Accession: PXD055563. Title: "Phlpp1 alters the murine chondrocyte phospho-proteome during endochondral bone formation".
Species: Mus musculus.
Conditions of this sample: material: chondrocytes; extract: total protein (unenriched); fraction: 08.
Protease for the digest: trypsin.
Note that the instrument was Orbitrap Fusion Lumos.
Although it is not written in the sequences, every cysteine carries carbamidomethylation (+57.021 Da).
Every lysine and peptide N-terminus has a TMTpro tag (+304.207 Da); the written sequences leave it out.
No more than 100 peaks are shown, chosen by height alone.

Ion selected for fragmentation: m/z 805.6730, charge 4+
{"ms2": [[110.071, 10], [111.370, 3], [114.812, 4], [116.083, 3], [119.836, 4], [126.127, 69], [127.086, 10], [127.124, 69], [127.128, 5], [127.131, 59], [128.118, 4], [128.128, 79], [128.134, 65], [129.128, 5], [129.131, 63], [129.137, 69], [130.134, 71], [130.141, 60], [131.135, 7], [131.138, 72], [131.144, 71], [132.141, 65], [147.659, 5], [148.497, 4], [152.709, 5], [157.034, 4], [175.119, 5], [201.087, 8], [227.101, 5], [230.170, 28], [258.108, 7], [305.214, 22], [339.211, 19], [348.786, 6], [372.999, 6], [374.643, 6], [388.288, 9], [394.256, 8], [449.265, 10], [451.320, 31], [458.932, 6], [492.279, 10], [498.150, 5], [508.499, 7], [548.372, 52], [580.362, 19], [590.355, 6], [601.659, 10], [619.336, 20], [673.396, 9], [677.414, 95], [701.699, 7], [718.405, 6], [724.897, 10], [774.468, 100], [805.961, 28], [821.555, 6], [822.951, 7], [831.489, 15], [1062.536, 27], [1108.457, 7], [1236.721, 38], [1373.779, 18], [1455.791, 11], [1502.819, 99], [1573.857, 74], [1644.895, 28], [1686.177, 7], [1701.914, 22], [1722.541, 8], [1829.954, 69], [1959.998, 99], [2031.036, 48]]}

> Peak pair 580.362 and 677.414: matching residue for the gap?
gap=97.052; residue=proline (P); residue mass=97.053

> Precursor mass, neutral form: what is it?
The neutral mass is 3218.663 Da, from (m/z − 1.00728) × 4.

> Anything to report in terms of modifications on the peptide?
No.

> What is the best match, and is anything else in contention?
KNQEAGHEAAGEEAAEASGPPEK
Estimated confidence: confident
Alternative assignments: none

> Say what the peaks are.
110.07	imm(H)
126.13	reporter ion
127.12	reporter ion
127.13	reporter ion
127.13	reporter ion
128.13	reporter ion
128.13	reporter ion
129.13	reporter ion
129.13	reporter ion
129.14	reporter ion
130.13	reporter ion
130.14	reporter ion
131.14	reporter ion
131.14	reporter ion
131.14	reporter ion
132.14	reporter ion
201.09	internal EA
227.10	internal PE
258.11	internal QE
305.21	whole tag
339.21	y3^2
451.32	y1
580.36	y2
590.36	b5^2
677.41	y3
774.47	y4
822.95	b10^2
831.49	y5
1236.72	b6
1373.78	b7
1502.82	b8
1573.86	b9
1644.90	b10
1701.91	b11
1960.00	b13
2031.04	b14

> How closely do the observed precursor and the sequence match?
Error in ppm: +0.1 (calculated m/z 805.6729).

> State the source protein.
Cell growth-regulating nucleolar protein (Lyar, Q08288), residues 222 to 244.